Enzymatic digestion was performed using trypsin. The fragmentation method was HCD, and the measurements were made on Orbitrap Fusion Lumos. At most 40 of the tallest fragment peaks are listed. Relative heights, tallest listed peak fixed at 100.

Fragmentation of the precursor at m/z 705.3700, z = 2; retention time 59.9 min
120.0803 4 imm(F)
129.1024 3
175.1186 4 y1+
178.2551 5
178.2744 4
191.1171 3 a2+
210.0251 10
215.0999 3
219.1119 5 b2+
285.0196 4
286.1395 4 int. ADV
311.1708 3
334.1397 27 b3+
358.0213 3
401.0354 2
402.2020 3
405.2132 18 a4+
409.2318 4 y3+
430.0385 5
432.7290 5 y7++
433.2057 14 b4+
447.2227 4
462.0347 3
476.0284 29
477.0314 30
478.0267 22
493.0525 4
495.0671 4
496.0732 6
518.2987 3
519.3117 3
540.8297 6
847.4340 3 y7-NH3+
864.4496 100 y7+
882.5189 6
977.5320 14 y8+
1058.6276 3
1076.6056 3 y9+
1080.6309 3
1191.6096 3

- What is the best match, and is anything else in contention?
  FADVIPMNLPHR, very strong, 99%

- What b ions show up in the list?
  b2, b3 and b4.

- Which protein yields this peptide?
  Cytochrome P450 2F2 (Cyp2f2, P33267), residues 359 to 370.

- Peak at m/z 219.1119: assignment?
  m/z 219.1119 is due to b2+, that is, the first 2 residues (FA), charge 1+.